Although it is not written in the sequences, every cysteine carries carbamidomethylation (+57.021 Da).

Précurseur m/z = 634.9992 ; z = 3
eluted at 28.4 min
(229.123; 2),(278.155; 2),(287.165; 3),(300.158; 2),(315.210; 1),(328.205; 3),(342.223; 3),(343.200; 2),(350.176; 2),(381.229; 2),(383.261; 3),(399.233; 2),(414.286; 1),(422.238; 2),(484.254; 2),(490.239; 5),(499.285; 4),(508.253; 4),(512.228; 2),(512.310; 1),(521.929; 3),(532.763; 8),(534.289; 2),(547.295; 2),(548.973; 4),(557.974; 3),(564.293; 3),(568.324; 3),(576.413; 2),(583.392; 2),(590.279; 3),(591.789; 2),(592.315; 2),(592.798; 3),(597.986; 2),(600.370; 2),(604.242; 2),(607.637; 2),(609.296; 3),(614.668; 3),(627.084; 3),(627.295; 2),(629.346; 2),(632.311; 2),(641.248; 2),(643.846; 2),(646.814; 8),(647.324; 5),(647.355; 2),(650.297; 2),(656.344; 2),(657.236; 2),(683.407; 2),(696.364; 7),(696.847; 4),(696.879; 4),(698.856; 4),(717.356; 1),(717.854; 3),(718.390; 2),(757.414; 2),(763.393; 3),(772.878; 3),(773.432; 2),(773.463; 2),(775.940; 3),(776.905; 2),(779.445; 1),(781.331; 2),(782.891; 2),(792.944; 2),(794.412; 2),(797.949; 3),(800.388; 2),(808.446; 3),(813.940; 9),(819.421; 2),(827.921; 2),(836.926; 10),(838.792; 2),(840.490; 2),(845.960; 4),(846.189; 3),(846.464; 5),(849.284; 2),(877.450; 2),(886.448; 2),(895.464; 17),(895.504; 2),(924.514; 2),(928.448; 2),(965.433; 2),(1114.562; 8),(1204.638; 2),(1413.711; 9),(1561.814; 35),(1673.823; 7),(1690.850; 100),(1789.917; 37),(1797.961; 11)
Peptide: LVEGLVLDHGSRHPDMK
Posterior probability: 0.50
Alternative assignments: LVEGIVLDHGSRHPDMK - 0.50
The I/L forms fit the peaks equally well.
Fragment matches, taking the likeliest candidate:
y2	278.16
EGL internal	300.16
b4	399.23
y4	490.24
b5	512.31
y9 2+	532.76
y10 2+	590.28
y5-H2O	609.30
y5	627.30
y11 2+	646.81
y12 2+	696.36
y14-NH3 2+	772.88
y15-H2O 2+	836.93
y16-H2O 2+	886.45
y16 2+	895.46
y14	1561.81
y15-NH3	1673.82
y15	1690.85
y16	1789.92

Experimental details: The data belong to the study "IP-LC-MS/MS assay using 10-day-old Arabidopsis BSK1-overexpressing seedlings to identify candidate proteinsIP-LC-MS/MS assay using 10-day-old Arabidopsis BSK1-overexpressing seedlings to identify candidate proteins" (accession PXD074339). The sample material stems from Arabidopsis thaliana. Sample conditions: material: seedlings; time: 10 days; extract: anti-GFP immunoprecipitation. Digestion protease: trypsin. The instrument in this experiment was timsTOF Pro; ions were fragmented by CID.